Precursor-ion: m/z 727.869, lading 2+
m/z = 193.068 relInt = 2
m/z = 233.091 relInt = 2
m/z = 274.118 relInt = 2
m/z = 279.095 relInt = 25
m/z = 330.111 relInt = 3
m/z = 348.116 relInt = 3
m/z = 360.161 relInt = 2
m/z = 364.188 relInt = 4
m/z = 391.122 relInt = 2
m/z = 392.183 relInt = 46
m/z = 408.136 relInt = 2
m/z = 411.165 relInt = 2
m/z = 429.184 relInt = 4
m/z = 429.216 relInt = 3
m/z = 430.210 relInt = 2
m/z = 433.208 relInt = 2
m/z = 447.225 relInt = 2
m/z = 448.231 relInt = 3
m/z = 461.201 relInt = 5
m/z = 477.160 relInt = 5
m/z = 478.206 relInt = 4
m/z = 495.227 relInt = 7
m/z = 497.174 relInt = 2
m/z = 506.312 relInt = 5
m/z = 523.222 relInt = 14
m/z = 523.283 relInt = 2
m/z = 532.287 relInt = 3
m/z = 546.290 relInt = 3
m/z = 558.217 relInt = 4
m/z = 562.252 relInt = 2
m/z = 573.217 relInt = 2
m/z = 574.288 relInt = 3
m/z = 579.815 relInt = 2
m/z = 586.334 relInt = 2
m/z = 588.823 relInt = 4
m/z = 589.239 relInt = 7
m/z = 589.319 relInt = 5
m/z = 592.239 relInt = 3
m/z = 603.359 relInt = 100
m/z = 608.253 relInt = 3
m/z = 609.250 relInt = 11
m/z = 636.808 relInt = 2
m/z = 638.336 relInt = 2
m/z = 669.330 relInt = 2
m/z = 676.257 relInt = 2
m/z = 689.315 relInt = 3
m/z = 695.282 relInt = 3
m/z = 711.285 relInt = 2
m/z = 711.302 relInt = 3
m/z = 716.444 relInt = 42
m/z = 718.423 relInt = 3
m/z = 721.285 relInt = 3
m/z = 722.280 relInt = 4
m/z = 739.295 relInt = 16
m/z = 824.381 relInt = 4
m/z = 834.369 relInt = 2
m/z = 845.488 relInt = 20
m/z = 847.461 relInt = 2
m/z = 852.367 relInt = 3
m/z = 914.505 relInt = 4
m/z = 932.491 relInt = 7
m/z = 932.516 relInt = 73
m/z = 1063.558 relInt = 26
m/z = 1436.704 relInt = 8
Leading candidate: YDIMSELPAFIR - 0.99
Elemental formula: C67H103N15O19S; Monoisotopic mass: 1453.7275 Da; Share of listed intensity explained: 77%; Protein match: Uncharacterized SVF1-like protein YLR225C (YLR225C, Q05948); Position in protein: 359-370; Organism: Saccharomyces cerevisiae; Measured neutral mass: 1453.723 Da
Matched peaks: 506.312 is y4 | 603.359 is y5 | 716.444 is y6 | 845.488 is y7 | 932.516 is y8 | 1063.558 is y9 | 532.287 is y9^2 | 588.823 is y10^2 | 279.095 is b2 | 392.183 is b3 | 523.222 is b4 | 739.295 is b6 | 852.367 is b7 | 586.334 is y5-NH3 | 914.505 is y8-H2O | 523.283 is y9-H2O^2 | 579.815 is y10-H2O^2 | 592.239 is b5-H2O | 721.285 is b6-H2O | 834.369 is b7-H2O | 364.188 is a3 | 495.227 is a4 | 711.302 is a6 | 824.381 is a7 | 360.161 is internal DIM | 589.319 is y10^2 M+1

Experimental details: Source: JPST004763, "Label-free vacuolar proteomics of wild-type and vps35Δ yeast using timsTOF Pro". This one is from Saccharomyces cerevisiae. Conditions of this sample: strain: BY4741; material: isolated vacuoles; genotype: vps35 deletion; time: stationary phase. Proteins were digested with trypsin. Acquisition was done on timsTOF Pro.